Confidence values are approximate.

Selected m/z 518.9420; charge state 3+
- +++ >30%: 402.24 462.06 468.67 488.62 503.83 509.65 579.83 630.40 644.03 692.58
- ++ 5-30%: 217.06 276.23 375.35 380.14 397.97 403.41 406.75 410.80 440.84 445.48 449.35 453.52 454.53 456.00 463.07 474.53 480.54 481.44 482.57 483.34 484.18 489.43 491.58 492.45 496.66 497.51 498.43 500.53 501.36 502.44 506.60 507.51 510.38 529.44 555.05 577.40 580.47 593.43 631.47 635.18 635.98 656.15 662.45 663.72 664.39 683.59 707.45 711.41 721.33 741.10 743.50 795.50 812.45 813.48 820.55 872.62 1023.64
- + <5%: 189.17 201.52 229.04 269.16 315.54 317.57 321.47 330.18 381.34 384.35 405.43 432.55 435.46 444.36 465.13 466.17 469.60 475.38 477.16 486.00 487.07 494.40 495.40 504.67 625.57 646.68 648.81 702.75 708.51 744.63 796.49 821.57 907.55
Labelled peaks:
- 402.24: y4+
- 630.40: y6+ +DI
- 743.50: y7+ +I
- 872.62: y8+ +E
- 529.44: y10++ +GK
- 579.83: y11++ +T
- 644.03: y12++ +Q
- 692.58: y13++ +P
- 462.06: y13+++
- 269.16: b2+ +[+57.0215]-NP
- 812.45: b7+
- 406.75: b7++
- 577.40: b10++ +IDI
- 380.14: b3-NH3+
- 397.97: b7-H2O++
- 907.55: b8-H2O+
- 454.53: b8-H2O++
- 683.59: y13-H2O++ or b6+
- 403.41: y4+ iso1
- 631.47: y6+ iso1
- 744.63: y7+ iso1
- 813.48: b7+ iso1
Candidate: [+57.0215]-NPQTGKEIDIPASK [favoured]

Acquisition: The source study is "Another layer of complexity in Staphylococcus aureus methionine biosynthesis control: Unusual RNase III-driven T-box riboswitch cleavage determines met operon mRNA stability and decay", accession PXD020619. Sampled organism(s): Staphylococcus aureus subsp. aureus str. Newman. The protein sample was treated with trypsin for digestion. Fragmentation used: CID. Fragment tolerance: 0.5 m/z.